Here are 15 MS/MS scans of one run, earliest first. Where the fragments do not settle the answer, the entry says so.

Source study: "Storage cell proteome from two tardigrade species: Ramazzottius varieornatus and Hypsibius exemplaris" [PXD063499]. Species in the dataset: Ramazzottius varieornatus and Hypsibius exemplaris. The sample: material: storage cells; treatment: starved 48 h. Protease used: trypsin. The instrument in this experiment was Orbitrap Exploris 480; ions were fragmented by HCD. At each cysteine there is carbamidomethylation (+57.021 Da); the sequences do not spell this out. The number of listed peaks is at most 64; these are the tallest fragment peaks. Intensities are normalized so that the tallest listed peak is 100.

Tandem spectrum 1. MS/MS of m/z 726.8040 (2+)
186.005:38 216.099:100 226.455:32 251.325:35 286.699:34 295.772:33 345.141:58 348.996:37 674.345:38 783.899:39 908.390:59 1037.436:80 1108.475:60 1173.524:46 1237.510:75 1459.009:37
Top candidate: SQEAESM[Oxidation]EQQNR (prob. 90%)
Source protein: Clathrin heavy chain (BV898_03990, A0A1W0X496); Stretches of unproven order: S1-Q2, S6-R12
Fragment ions: 908.390 [y7], 1037.436 [y8], 1108.475 [y9], 1237.510 [y10], 216.099 [b2], 345.141 [b3]

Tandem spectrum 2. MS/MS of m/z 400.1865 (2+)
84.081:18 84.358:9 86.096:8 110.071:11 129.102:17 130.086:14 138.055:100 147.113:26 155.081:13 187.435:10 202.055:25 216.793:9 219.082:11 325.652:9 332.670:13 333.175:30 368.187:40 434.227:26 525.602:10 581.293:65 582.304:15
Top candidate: AM[Oxidation]FTGEK (prob. 90%)
Source protein: Glucose-6-phosphate isomerase (BV898_14299, A0A1W0W8E4); Stretches of unproven order: A1-M2, G5-E6
Fragment ions: 147.113 [y1], 333.175 [y3], 434.227 [y4], 581.293 [y5], 219.082 [b2], 129.102 [y1-H2O], 130.086 [y1-NH3], 155.081 [b2-CH4SO], 368.187 [parent-CH4SO²⁺], 84.081 [Imm-K-NH3]

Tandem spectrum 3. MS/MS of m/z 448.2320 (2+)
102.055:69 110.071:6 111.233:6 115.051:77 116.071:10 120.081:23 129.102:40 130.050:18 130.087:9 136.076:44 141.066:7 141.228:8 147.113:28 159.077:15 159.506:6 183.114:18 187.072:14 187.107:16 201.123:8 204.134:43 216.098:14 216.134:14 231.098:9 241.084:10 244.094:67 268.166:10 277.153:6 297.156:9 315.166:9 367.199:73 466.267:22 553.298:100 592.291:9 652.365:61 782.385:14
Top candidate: GGEVSVYGK (prob. 98%)
Source protein: UDP-glucuronosyltransferase (BV898_10655, A0A1W0WJ03); Stretches of unproven order: none
Fragment ions: 147.113 [y1], 204.134 [y2], 367.199 [y3], 466.267 [y4], 553.298 [y5], 277.153 [y5²⁺], 652.365 [y6], 115.051 [b2], 244.094 [b3], 129.102 [y1-H2O], 130.087 [y1-NH3], 187.107 [y2-NH3], 216.098 [a3], 159.077 [int. GE-CO], 187.072 [int. GE], 102.055 [Imm-E], 136.076 [Imm-Y]

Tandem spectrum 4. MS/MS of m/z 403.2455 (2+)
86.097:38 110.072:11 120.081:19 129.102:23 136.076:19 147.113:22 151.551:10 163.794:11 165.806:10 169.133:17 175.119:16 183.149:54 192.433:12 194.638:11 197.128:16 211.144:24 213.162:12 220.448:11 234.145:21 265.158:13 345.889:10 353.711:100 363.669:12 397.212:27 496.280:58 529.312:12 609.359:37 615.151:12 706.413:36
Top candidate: VPIVYSK (prob. 98%)
Stretches of unproven order: none
Fragment ions: 147.113 [y1], 234.145 [y2], 397.212 [y3], 496.280 [y4], 609.359 [y5], 706.413 [y6], 353.711 [y6²⁺], 197.128 [b2], 129.102 [y1-H2O], 169.133 [a2], 183.149 [int. PI-CO], 211.144 [int. PI], 213.162 [int. IV], 86.097 [Imm-L/I], 136.076 [Imm-Y]

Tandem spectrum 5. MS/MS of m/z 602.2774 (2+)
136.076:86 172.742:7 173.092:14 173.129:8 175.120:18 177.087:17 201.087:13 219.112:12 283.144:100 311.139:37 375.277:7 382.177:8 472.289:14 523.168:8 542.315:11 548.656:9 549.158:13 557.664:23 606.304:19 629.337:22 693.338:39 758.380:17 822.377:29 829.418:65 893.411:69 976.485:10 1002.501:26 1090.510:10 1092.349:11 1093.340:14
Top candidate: YFAESGAM[Oxidation]GVR (prob. 95%)
Source protein: T-complex protein 1 subunit alpha (BV898_13234, A0A1W0WBF5); Stretches of unproven order: Y1-F2, G6-V10
Fragment ions: 175.120 [y1], 606.304 [y6], 693.338 [y7], 822.377 [y8], 893.411 [y9], 311.139 [b2], 382.177 [b3], 629.337 [y7-CH4SO], 758.380 [y8-CH4SO], 829.418 [y9-CH4SO], 976.485 [y10-CH4SO], 283.144 [a2], 173.092 [int. AE-CO], 201.087 [int. AE], 219.112 [int. FA], 136.076 [Imm-Y]

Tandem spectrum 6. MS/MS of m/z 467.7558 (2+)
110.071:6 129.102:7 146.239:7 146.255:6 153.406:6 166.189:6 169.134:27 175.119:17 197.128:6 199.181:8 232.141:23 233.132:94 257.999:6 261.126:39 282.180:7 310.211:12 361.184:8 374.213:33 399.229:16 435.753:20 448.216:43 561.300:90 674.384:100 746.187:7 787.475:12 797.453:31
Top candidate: M[Oxidation]LLESLGR (prob. 85%) or something else (prob. 15%)
Source protein: Iron-binding zinc finger CDGSH type domain-containing protein (RvY_12733-1, A0A1D1VMH7); Stretches of unproven order: E4-L6
Fragment ions: 175.119 [y1], 232.141 [y2], 561.300 [y5], 674.384 [y6], 787.475 [y7], 261.126 [b2], 374.213 [b3], 197.128 [b2-CH4SO], 310.211 [b3-CH4SO], 233.132 [a2], 435.753 [parent-CH4SO²⁺]

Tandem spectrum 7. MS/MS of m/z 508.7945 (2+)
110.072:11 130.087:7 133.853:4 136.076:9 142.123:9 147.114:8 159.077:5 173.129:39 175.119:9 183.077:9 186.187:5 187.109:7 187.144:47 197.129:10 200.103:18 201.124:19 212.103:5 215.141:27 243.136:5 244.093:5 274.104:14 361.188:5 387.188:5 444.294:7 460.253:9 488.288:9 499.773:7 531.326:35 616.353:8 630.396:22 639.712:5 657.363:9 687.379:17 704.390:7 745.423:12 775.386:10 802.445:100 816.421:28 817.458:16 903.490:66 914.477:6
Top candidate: ITGDVSGIVR (prob. 90%)
Source protein: Diphosphomevalonate decarboxylase (BV898_04671, A0A1W0X1U4); Stretches of unproven order: G7-V9
Fragment ions: 175.119 [y1], 444.294 [y4], 531.326 [y5], 630.396 [y6], 745.423 [y7], 802.445 [y8], 903.490 [y9], 215.141 [b2], 387.188 [b4], 197.129 [b2-H2O], 187.144 [a2], 159.077 [int. TG], 187.109 [int. VS], 274.104 [int. TGD]

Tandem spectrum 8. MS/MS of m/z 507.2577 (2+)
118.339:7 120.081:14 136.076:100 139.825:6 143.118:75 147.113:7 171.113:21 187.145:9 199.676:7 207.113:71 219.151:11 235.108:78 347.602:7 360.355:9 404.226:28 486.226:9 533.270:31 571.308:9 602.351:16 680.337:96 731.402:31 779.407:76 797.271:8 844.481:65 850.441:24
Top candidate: YAVFETGAR (prob. 95%)
Stretches of unproven order: T6-R9
Fragment ions: 404.226 [y4], 533.270 [y5], 680.337 [y6], 779.407 [y7], 850.441 [y8], 235.108 [b2], 207.113 [a2], 143.118 [int. AV-CO], 171.113 [int. AV], 120.081 [Imm-F], 136.076 [Imm-Y]

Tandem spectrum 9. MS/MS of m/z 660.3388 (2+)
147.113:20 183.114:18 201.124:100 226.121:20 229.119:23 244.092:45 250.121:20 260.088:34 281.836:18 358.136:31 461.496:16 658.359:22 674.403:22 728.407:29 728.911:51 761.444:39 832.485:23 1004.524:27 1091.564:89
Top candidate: EVSGDASETALLK (prob. 98%)
Stretches of unproven order: E1-V2, G4-D5, E8-L12
Fragment ions: 147.113 [y1], 674.403 [y6], 761.444 [y7], 832.485 [y8], 1004.524 [y10], 1091.564 [y11], 229.119 [b2], 201.124 [a2], 244.092 [int. GDA], 260.088 [int. SGD]

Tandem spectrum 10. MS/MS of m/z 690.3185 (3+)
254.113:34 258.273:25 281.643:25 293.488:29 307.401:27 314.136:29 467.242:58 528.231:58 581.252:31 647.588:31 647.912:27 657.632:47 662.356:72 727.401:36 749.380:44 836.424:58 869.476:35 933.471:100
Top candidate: SSSSM[Oxidation]LPTDVDPSSPTAM[Oxidation]VK (prob. 60%) or something else (prob. 40%)
Fragment ions: 662.356 [y6], 749.380 [y7], 836.424 [y8], 933.471 [y9], 467.242 [y9²⁺], 869.476 [y9-CH4SO], 314.136 [int. PTD], 528.231 [int. PTDVD]

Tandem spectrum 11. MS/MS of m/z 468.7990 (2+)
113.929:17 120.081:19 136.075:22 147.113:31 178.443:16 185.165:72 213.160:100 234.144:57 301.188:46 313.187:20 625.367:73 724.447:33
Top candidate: IVVPNLPGK (prob. 80%) or something else (prob. 20%)
Fragment ions: 147.113 [y1], 301.188 [y3], 625.367 [y6], 313.187 [y6²⁺], 213.160 [b2], 185.165 [a2]

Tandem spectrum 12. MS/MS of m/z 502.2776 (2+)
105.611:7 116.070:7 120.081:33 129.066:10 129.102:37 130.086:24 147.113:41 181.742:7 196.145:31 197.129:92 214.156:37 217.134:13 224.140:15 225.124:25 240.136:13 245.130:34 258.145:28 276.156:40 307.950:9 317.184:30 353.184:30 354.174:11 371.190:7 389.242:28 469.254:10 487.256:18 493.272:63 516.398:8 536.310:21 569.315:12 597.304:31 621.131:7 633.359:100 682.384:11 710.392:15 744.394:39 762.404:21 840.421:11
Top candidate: QLEPFLEK (prob. 98%)
Source protein: 6-phosphogluconate dehydrogenase, decarboxylating (BV898_03446, A0A1W0X5K1); Stretches of unproven order: Q1-L2
Fragment ions: 147.113 [y1], 276.156 [y2], 389.242 [y3], 536.310 [y4], 633.359 [y5], 317.184 [y5²⁺], 762.404 [y6], 371.190 [b3], 129.102 [y1-H2O], 130.086 [y1-NH3], 258.145 [y2-H2O], 744.394 [y6-H2O], 224.140 [b2-H2O], 225.124 [b2-NH3], 353.184 [b3-H2O], 597.304 [b5-H2O], 710.392 [b6-H2O], 840.421 [b7-NH3], 214.156 [a2], 493.272 [parent-H2O²⁺], 217.134 [int. PF-CO], 245.130 [int. PF], 487.256 [int. LEPF], 120.081 [Imm-F]

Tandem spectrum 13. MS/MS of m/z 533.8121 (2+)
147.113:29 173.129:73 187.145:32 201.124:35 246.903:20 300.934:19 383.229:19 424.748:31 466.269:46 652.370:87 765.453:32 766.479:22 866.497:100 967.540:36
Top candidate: VTTISGFTIK (prob. 95%)
Source protein: Cubilin (BV898_05892, A0A1W0WY34); Stretches of unproven order: S5-I9
Fragment ions: 147.113 [y1], 652.370 [y6], 765.453 [y7], 383.229 [y7²⁺], 866.497 [y8], 967.540 [y9], 201.124 [b2], 424.748 [y8-H2O²⁺], 173.129 [a2]

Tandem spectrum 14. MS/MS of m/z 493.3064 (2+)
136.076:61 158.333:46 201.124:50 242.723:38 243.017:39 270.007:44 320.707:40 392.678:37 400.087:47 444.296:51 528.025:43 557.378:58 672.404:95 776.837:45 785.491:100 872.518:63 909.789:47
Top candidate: LSLDIIGVR (prob. 75%) or LSLDILGVR (prob. 20%)
Mass alone cannot separate the I and L versions.
Fragment ions (top candidate): 444.296 [y4], 557.378 [y5], 672.404 [y6], 785.491 [y7], 872.518 [y8], 201.124 [b2]

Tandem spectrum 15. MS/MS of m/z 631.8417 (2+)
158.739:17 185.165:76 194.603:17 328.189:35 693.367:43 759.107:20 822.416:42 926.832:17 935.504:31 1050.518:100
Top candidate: LVDLESFLNGR (prob. 90%)
Source protein: MICOS complex subunit MIC60 (BV898_18084, A0A9X6NJD8); Stretches of unproven order: L1-V2, S6-R11
Fragment ions: 693.367 [y6], 822.416 [y7], 935.504 [y8], 1050.518 [y9], 328.189 [b3], 185.165 [a2]